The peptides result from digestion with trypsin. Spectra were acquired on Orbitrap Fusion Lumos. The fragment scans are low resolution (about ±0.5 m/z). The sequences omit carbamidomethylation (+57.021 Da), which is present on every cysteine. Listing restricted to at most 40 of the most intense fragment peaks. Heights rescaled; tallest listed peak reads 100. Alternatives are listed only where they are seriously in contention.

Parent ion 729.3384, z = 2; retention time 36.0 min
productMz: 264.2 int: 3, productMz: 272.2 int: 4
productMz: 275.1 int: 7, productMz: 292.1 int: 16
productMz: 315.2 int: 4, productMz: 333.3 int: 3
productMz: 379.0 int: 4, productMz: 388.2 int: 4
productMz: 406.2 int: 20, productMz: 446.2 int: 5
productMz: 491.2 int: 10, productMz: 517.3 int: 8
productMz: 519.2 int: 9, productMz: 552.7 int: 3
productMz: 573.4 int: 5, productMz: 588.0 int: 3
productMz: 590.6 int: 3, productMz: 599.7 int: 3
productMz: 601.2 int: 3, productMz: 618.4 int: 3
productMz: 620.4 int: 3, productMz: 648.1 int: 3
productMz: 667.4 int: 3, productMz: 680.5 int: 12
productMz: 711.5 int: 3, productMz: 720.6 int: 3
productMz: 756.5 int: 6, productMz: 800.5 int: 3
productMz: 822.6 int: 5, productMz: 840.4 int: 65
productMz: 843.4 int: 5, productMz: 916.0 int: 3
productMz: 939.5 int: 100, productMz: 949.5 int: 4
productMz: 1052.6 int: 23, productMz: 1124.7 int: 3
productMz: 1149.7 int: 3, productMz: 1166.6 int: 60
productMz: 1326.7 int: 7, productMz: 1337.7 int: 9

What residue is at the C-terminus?
It is arginine (R).

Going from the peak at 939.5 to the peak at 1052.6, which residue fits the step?
The gap is 113.1, which matches leucine or isoleucine (L/I), residue mass 113.1.

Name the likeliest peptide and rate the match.
MCNIVCYALSAR
Probability: 0.99

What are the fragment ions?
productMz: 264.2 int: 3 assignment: a_2, productMz: 272.2 int: 4 assignment: ?
productMz: 275.1 int: 7 assignment: b_2-NH3, productMz: 292.1 int: 16 assignment: b_2
productMz: 315.2 int: 4 assignment: y_3-H2O, productMz: 333.3 int: 3 assignment: y_3
productMz: 379.0 int: 4 assignment: ?, productMz: 388.2 int: 4 assignment: b_3-H2O
productMz: 406.2 int: 20 assignment: b_3, productMz: 446.2 int: 5 assignment: y_4
productMz: 491.2 int: 10 assignment: a_4, productMz: 517.3 int: 8 assignment: y_5
productMz: 519.2 int: 9 assignment: b_4, productMz: 552.7 int: 3 assignment: ?
productMz: 573.4 int: 5 assignment: ?, productMz: 588.0 int: 3 assignment: ?
productMz: 590.6 int: 3 assignment: ?, productMz: 599.7 int: 3 assignment: ?
productMz: 601.2 int: 3 assignment: b_5-NH3, productMz: 618.4 int: 3 assignment: b_5
productMz: 620.4 int: 3 assignment: ?, productMz: 648.1 int: 3 assignment: ?
productMz: 667.4 int: 3 assignment: ?, productMz: 680.5 int: 12 assignment: y_6
productMz: 711.5 int: 3 assignment: ?, productMz: 720.6 int: 3 assignment: ?
productMz: 756.5 int: 6 assignment: ?, productMz: 800.5 int: 3 assignment: ?
productMz: 822.6 int: 5 assignment: y_7-H2O, productMz: 840.4 int: 65 assignment: y_7
productMz: 843.4 int: 5 assignment: ?, productMz: 916.0 int: 3 assignment: ?
productMz: 939.5 int: 100 assignment: y_8, productMz: 949.5 int: 4 assignment: ?
productMz: 1052.6 int: 23 assignment: y_9, productMz: 1124.7 int: 3 assignment: ?
productMz: 1149.7 int: 3 assignment: y_10-NH3, productMz: 1166.6 int: 60 assignment: y_10
productMz: 1326.7 int: 7 assignment: y_11, productMz: 1337.7 int: 9 assignment: ?

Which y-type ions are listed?
y3, y4, y5, y6, y7, y8, y9, y10 and y11.